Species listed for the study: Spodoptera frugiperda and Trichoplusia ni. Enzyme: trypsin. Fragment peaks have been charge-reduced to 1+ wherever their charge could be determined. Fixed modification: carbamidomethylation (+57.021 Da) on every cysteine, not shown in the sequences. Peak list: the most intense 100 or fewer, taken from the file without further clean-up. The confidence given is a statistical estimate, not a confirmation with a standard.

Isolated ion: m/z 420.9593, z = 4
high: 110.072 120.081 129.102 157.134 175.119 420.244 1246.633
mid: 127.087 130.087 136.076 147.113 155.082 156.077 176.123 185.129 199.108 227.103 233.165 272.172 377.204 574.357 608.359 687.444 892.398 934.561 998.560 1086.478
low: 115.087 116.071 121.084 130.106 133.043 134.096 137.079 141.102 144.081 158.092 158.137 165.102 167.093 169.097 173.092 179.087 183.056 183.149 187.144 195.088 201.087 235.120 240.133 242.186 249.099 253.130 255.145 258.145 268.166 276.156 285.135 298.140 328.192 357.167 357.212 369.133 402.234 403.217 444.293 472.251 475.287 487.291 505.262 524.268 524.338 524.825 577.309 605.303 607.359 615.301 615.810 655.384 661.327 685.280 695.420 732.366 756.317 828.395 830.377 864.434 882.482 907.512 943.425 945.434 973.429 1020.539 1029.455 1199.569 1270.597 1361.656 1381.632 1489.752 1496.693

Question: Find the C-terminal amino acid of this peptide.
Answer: Lysine, symbol K.

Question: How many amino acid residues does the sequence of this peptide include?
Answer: 15 residues.

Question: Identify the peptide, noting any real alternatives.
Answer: LAPEALGHCAHFTEK
Confidence in the match: almost certain

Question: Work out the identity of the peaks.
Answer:
| m/z | ion |
|---|---|
| 110.07 | imm H |
| 120.08 | imm F |
| 121.08 | imm F iso1 |
| 129.10 | y1-H2O |
| 130.09 | y1-NH3 |
| 130.11 | y1-H2O iso1 |
| 133.04 | imm C(cam) |
| 147.11 | y1 |
| 157.13 | a2 |
| 158.14 | a2 iso1 |
| 185.13 | b2 |
| 258.15 | y2-H2O |
| 276.16 | y2 |
| 298.14 | y7+++ |
| 369.13 | internal HCA |
| 377.20 | y3 |
| 524.27 | y4 |
| 605.30 | internal PEALGH |
| 661.33 | y5 |
| 732.37 | y6 |
| 892.40 | y7 |
| 1029.46 | y8 |
| 1086.48 | y9 |
| 1199.57 | y10 |
| 1270.60 | y11 |
| 1381.63 | y12-H2O |
| 1496.69 | y13 |